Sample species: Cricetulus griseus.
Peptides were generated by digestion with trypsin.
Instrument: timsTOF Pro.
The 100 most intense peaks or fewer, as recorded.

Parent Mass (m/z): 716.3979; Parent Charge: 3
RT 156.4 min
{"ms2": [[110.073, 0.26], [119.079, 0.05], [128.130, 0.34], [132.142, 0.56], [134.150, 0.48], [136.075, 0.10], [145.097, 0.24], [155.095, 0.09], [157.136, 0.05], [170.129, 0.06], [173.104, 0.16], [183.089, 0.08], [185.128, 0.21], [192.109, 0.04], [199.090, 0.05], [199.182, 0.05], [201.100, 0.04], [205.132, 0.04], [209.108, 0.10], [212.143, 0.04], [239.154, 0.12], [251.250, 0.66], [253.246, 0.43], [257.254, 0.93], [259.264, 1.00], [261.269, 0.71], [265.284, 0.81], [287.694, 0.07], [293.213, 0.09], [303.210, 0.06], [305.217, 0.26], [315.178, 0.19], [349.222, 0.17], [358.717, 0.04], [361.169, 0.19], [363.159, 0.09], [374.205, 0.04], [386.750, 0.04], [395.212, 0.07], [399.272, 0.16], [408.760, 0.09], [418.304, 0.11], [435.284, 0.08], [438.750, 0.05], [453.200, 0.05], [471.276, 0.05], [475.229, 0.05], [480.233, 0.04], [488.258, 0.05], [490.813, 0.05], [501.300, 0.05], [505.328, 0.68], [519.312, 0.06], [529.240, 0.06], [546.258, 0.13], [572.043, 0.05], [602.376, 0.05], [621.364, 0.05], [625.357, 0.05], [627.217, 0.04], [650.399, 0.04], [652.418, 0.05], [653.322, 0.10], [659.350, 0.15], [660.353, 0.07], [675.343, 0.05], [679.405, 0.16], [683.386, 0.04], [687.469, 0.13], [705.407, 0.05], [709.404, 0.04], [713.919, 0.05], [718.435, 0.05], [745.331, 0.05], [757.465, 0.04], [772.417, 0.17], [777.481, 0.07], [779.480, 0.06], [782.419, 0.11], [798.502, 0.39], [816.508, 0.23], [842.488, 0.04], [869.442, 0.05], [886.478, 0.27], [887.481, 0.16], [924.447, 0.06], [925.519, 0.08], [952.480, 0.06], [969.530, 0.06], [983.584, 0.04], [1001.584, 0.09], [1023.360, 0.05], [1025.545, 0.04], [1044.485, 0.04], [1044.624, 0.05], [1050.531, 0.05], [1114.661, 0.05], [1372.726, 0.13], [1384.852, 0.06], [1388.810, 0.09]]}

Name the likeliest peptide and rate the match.
1. (tmtpro)-LSPLTANLM(ox)NLLAENGR (prob. 0.99)

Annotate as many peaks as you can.
b2 at 505.328, reporter at 132.142, reporter at 134.150, b5-18 at 798.502, reporter at 128.130, y8 at 886.478, b5 at 816.508, y7 at 772.417, y8 iso1 at 887.481, y6 at 659.350, y5 at 546.258, b1 at 418.304, b7 at 1001.584, y6 iso1 at 660.353, y5-17 at 529.240, y4 at 475.229, b8 at 1114.661, b3 at 602.376, y8-17 at 869.442, b7-18 at 983.584

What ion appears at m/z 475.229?
Assignment for m/z 475.229: y4, i.e. the last 4 residues (ENGR), charge 1+.

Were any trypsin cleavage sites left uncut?
None.